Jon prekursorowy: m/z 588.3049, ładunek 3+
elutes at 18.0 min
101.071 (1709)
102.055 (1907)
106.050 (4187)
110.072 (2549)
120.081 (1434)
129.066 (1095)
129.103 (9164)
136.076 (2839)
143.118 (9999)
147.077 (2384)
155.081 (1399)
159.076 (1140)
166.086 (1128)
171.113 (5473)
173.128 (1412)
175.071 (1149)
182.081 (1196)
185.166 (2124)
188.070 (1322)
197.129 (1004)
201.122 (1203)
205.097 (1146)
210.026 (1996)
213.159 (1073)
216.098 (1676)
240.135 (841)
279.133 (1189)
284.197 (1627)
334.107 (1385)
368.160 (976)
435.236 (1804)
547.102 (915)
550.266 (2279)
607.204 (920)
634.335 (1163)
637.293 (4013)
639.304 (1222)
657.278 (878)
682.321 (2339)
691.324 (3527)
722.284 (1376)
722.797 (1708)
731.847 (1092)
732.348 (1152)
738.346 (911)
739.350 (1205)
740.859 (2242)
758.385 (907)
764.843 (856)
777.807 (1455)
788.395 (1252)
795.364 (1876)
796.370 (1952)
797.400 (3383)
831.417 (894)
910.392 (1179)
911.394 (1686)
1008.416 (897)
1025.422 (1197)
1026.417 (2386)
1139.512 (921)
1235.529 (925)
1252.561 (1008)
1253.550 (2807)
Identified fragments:
143.118  a2
171.113  b2
637.293  y5
136.076  imm. Y
682.321  y12-NH3++
550.266  y4
795.364  y7
435.236  y3
284.197  b3
788.395  y14-NH3++
1025.422  y9
182.081  y1
279.133  y2
910.392  y8
732.348  y13-NH3++ iso1
731.847  y13-NH3++
1252.561  y11
1235.529  y11-NH3
738.346  y6
ID: AVIVKNIDDGTSDRPY, very high
Modifications: none | Theoretical neutral mass: 1761.8897 Da | Bond coverage: 12 of 15 | From protein: Large ribosomal subunit protein eL27 (RPL27, P61353) | Specificity: one end was not made by the enzyme

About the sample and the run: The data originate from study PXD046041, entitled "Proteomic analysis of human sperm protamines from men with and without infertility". Biological source: Homo sapiens. Peptides were generated by digestion with chymotrypsin. Mass spectrometer: Orbitrap Fusion Lumos.